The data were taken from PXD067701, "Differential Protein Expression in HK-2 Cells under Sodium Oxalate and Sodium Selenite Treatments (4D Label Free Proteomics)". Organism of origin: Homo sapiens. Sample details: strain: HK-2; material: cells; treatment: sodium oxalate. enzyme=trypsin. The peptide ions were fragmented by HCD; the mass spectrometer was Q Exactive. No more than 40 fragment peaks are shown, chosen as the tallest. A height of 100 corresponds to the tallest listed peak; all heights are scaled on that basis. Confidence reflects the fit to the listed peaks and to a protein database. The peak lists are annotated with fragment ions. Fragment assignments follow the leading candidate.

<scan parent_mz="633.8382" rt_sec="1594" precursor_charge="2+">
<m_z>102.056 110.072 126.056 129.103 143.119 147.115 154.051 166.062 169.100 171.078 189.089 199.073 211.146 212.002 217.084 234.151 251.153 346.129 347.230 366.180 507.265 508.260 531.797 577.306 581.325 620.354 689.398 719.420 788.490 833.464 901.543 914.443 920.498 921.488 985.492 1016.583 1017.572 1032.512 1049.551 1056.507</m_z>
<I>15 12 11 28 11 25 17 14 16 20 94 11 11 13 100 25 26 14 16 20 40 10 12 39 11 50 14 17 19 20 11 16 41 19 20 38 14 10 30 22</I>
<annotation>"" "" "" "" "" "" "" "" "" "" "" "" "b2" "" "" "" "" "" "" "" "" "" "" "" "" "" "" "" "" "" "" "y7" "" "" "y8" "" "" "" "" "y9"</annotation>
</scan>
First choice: LPAAAQDVYYR 0.35